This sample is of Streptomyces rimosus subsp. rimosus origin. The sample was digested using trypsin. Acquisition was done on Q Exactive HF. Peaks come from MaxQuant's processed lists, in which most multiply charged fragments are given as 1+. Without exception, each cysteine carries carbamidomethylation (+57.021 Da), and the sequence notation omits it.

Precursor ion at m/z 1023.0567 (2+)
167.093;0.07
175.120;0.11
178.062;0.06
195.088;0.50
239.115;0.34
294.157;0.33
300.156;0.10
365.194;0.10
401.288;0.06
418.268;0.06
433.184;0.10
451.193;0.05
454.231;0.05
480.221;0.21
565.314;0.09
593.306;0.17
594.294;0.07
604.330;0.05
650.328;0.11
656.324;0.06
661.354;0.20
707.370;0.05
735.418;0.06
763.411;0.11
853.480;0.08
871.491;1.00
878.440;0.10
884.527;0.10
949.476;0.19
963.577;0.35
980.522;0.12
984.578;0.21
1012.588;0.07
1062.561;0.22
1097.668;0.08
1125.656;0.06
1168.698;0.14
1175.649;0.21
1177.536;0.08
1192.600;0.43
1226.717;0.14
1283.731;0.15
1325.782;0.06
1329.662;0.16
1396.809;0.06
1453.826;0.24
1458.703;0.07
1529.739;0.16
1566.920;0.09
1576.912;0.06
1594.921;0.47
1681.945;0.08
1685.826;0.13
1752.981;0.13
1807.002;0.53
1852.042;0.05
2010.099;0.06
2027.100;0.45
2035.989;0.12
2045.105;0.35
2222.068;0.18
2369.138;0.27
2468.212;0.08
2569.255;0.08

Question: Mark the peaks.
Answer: 175.120 y1 | 401.288 y3 | 884.527 y8 | 1012.588 y9 | 1125.656 y10 | 1226.717 y11 | 1325.782 y12 | 1594.921 y15 | 1807.002 y17 | 239.115 b2 | 451.193 b4 | 1576.912 y15-H2O | 433.184 b4-H2O | 2045.105 precursor

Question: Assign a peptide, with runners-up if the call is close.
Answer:
  HTPDPATVTLQGPLTDLLR (confidence 0.99)

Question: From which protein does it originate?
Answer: Maleylpyruvate isomerase family mycothiol-dependent enzyme (SRIMR7_28750, A0ABY3Z8P5), residues 218 to 236.

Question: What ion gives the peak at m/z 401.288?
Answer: The peak at m/z 401.288 belongs to y3, i.e. the last 3 residues (LLR), charge 1+.

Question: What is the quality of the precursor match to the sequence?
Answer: The theoretical value, m/z 1023.0549, yields a relative error of +1.7 ppm.